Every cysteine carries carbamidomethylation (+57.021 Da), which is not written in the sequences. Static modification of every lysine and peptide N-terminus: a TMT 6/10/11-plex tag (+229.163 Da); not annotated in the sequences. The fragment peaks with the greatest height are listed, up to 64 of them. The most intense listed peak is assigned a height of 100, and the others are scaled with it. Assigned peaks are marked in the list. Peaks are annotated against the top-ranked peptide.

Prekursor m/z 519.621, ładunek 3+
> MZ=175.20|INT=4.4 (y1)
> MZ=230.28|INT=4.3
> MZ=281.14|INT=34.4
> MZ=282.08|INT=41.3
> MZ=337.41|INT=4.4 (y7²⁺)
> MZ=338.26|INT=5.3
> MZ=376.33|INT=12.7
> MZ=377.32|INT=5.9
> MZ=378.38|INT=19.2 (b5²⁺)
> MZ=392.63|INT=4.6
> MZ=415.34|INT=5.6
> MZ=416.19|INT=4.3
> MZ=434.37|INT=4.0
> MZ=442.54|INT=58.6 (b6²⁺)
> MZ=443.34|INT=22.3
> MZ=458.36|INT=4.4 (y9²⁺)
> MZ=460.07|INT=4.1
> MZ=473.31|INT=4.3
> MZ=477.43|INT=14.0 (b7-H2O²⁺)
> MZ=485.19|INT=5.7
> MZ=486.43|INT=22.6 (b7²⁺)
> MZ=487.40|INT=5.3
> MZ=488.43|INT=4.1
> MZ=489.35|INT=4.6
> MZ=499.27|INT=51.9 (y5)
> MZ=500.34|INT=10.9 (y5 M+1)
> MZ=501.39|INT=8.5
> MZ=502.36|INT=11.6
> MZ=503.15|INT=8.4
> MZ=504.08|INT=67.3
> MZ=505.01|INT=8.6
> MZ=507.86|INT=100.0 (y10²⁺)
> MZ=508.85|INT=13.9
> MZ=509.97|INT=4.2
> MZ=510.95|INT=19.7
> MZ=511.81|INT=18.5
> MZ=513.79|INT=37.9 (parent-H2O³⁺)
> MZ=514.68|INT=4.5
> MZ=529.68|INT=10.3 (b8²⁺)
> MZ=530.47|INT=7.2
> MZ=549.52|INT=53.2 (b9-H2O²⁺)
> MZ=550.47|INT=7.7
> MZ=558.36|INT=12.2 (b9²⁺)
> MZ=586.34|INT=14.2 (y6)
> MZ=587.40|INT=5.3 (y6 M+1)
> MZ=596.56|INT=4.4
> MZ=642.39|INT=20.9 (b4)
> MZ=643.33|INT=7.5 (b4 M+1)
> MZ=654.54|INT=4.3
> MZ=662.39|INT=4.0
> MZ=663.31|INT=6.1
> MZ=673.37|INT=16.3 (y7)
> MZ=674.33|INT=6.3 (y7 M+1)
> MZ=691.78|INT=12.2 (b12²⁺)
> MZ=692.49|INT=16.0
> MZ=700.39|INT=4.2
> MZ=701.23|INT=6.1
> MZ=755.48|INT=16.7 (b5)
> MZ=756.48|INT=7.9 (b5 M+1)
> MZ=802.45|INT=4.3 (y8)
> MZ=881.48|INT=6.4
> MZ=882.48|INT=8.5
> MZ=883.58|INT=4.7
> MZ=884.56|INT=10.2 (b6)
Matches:
1) TPDVLESSGPAVR | confident
PTMs: only the fixed ones | Chemical formula: C64[13C]4H114N17[15N]O23 | Theoretical neutral mass: 1555.8409 Da | Share of listed intensity explained: 56% | Cleavages seen: 8 of 12 | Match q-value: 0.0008 | From protein: Ribosomal protein S6 kinase alpha-4 (RPS6KA4, O75676) | Residues: 687-699 | Taxon: Homo sapiens | Measured neutral mass: 1555.841 Da | Order not shown by the fragments: T1-D3, P10-V12

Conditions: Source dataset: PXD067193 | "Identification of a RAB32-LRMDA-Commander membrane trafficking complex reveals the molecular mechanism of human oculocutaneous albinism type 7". The sample analysed here came from Homo sapiens. Experimental condition: material: GFP-trap pulldown from cultured cells; treatment: GFP-trap pull-down; method: TMT 10plex, high-pH fractionated, SPS-MS3, Proteome Discoverer result file. Cleaved with trypsin. Precursors were fragmented using CID. Fragment masses are of low resolution, good to about 0.5 m/z.